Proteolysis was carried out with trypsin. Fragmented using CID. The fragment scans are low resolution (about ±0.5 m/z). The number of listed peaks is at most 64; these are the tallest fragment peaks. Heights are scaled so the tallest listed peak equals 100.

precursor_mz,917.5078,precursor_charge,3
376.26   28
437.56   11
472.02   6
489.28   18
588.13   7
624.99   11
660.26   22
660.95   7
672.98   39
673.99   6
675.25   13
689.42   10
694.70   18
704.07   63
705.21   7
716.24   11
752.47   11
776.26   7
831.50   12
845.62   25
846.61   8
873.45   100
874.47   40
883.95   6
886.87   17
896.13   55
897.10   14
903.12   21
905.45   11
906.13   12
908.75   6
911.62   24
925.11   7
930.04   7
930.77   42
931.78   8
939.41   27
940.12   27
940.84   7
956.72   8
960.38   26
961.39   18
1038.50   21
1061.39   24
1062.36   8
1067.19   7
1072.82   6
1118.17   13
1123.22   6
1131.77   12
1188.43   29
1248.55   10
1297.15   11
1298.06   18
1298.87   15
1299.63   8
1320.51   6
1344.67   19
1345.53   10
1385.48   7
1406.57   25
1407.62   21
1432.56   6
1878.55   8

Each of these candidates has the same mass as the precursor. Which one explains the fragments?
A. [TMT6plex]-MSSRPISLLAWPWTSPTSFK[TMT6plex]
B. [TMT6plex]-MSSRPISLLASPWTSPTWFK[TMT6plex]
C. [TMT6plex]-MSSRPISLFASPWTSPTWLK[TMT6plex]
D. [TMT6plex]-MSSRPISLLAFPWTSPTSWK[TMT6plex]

C. The matched b and y ions number 3 for A, 4 for B, 24 for C and 6 for D.

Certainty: very strong
What each peak is: y1 (376.26), y5 2+ (437.56), y2 (489.28), b9 2+ (624.99), b10 2+ (660.26), y9 2+ (672.98), y3 (675.25), b11 2+ (704.07), y10 2+ (716.24), y4 (776.26), b13 2+ (845.62), y5 (873.45), y5 isotope (874.47), b14-H2O 2+ (886.87), b14 2+ (896.13), p-H2O 3+ (911.62), b15-H2O 2+ or b15-NH3 2+ (930.77), b15 2+ (939.41), y6 (960.38), y6 isotope (961.39), b17 2+ (1038.50), y7 (1061.39), y7 isotope (1062.36), b18 2+ (1131.77), b19 2+ (1188.43), b9 (1248.55), y9 (1344.67), y9 isotope (1345.53), b11 (1406.57), b11 isotope (1407.62)